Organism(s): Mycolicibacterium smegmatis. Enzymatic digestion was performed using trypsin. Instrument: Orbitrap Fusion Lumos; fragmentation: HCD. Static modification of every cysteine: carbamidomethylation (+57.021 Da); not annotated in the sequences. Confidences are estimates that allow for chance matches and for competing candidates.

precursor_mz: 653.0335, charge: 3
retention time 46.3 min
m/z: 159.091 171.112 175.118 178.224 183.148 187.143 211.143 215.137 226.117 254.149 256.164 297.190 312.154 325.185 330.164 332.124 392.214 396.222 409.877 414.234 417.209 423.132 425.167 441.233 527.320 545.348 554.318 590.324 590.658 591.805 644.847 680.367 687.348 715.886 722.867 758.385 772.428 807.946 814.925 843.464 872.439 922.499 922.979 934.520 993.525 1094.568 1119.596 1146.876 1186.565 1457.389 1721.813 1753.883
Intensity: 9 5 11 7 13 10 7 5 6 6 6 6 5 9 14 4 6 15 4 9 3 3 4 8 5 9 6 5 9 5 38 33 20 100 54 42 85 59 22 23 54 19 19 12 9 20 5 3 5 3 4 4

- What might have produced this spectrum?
  * LGTAAIAAGALAASSADLTRR - 99%

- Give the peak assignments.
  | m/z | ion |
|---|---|
| 171.112 | b(2) |
| 175.118 | y(1) |
| 187.143 | int(LT-CO) |
| 215.137 | int(LT) |
| 254.149 | b(3)-H2O |
| 256.164 | int(AAI) |
| 312.154 | int(DLT-H2O) |
| 325.185 | b(4)-H2O |
| 330.164 | int(DLT) |
| 396.222 | b(5)-H2O |
| 414.234 | b(5) |
| 527.320 | b(6) |
| 545.348 | y(4) |
| 644.847 | y(13)^2+ |
| 680.367 | y(14)^2+ |
| 715.886 | y(15)^2+ |
| 772.428 | y(16)^2+ |
| 807.946 | y(17)^2+ |
| 843.464 | y(18)^2+ |
| 922.499 | y(20)^2+ |

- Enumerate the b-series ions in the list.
  b2, b5 and b6.

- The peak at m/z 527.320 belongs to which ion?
  Assignment for m/z 527.320: b(6), i.e. the first 6 residues (LGTAAI), charge 1+.